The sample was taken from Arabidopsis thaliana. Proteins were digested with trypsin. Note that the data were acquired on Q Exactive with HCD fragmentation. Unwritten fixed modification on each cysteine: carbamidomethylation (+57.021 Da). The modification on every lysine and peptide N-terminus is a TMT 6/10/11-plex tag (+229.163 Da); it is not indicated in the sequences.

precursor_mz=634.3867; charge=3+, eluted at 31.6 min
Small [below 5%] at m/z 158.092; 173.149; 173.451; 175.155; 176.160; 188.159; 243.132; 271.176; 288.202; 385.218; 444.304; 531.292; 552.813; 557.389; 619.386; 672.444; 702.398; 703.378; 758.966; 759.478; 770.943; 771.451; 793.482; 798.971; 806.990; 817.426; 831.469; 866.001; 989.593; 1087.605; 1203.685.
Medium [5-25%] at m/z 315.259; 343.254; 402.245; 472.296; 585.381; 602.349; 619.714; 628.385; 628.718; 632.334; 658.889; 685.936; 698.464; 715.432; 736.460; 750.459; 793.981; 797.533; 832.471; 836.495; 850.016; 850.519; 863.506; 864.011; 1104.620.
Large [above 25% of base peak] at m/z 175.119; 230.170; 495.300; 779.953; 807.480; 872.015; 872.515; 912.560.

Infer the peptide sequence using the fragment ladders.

For precursor m/z 634.3867 and charge 3+: neutral mass 1900.138 Da.

y series | from C-terminus | start H2O + H+ (19.018):
y1 175.119: +156.101 = R
y2 288.202: +113.083 = L/I
y3 402.245: +114.043 = N
y4 531.292: +129.047 = E
y5 632.334: +101.042 = T
y6 989.593: +357.259 = K(+229.16)
y7 1104.620: +115.027 = D
y8 1203.685: +99.065 = V
Last y ion to whole peptide (MH+): 697.46 = a gap, left open

Reading from the N-terminal end, the b series starts at a proton (1.007):
b1 343.254: +342.247 = L/I with the terminal +229.16
b2 472.296: +129.042 = E
b3 585.381: +113.085 = L/I
b4 698.464: +113.083 = L/I
b5 797.533: +99.069 = V
b6 912.560: +115.027 = D

It matches IELLVDKTENLR, which is 1900.140 Da by calculation. The ladders do not distinguish L from I.

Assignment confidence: 99%
Annotated peaks: [(158.092, "y(1)-NH3"), (175.119, "y(1)"), (230.170, "cleaved tag"), (243.132, "int EL"), (271.176, "y(2)-NH3"), (288.202, "y(2)"), (315.259, "a(1)"), (343.254, "b(1)"), (385.218, "y(3)-NH3"), (402.245, "y(3)"), (444.304, "a(2)"), (472.296, "b(2)"), (495.300, "y(6)^2+"), (531.292, "y(4)"), (552.813, "y(7)^2+"), (557.389, "a(3)"), (585.381, "b(3)"), (602.349, "y(8)^2+"), (628.385, "precursor-H2O^3+"), (628.718, "precursor-H2O^3+ isotope"), (632.334, "y(5)"), (658.889, "y(9)^2+"), (685.936, "b(8)^2+"), (698.464, "b(4)"), (702.398, "int KTEN"), (703.378, "int DKTE"), (715.432, "y(10)^2+"), (750.459, "b(9)^2+"), (770.943, "y(11)-H2O^2+"), (779.953, "y(11)^2+"), (797.533, "b(5)"), (798.971, "b(10)-NH3^2+"), (807.480, "b(10)^2+"), (912.560, "b(6)"), (989.593, "y(6)"), (1104.620, "y(7)"), (1203.685, "y(8)")]